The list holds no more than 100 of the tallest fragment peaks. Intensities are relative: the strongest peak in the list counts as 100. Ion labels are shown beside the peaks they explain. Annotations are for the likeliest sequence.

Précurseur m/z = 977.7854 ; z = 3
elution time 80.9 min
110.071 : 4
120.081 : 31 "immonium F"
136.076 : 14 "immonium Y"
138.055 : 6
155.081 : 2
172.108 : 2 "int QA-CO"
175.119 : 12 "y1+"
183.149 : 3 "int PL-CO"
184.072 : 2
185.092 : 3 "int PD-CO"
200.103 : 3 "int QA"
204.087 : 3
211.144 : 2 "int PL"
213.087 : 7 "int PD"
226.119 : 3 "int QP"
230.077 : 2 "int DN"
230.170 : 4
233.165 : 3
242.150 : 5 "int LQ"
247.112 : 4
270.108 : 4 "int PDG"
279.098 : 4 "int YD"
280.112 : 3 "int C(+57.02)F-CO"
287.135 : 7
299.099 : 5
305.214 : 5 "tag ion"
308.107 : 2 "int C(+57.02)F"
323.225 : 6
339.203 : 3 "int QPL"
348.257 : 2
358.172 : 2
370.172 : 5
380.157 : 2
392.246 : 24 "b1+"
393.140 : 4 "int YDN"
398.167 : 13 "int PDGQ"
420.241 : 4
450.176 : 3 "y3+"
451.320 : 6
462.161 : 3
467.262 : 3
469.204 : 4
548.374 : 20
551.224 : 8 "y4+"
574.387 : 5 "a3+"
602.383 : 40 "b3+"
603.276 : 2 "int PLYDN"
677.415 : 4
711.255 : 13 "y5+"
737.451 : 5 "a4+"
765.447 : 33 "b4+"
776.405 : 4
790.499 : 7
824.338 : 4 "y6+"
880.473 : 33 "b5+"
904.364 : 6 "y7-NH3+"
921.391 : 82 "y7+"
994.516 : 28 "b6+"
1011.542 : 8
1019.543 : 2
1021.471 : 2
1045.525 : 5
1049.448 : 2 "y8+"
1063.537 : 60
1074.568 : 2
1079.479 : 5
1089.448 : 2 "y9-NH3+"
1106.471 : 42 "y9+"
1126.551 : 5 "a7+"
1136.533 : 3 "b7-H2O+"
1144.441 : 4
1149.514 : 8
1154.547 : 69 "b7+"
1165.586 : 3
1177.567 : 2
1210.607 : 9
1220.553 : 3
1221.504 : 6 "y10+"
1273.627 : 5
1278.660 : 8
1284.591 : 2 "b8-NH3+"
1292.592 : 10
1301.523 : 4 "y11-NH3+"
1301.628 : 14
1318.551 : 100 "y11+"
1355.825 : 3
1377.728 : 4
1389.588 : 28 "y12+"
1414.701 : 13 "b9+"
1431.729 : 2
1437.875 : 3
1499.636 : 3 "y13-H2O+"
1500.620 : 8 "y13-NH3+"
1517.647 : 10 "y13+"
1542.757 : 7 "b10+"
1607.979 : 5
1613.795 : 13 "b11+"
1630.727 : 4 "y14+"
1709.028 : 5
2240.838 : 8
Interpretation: (+304.21)-SPLYDNC(+57.02)FLQAPDGQPLC(+57.02)TC(+57.02)DR
Assignment confidence: 99%
Mods: a TMTpro tag on the N-terminus, carbamidomethylation on C7, carbamidomethylation on C18 and carbamidomethylation on C20
Precursor error: +0.7 ppm
Matched intensity: 71%
Backbone bonds with an ion: 19 of 21
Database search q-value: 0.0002
From protein: Exonuclease 3'-5' domain-containing protein 2 (Exd2, B2GUW4)
Protein's organism: Rattus norvegicus
Neutral mass: 2930.334 Da
Order not fixed by the main ion series: P2-L3, C20-D21

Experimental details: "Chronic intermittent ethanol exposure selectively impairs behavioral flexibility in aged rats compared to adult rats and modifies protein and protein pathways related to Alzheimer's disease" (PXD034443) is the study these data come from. Sample: Rattus norvegicus. Experimental condition: material: hippocampus; time: young adult (8 weeks old at start); tmt mix: ethanol gavage and water gavage rats; fraction: 22. Digestion: trypsin. The instrument was Q Exactive HF.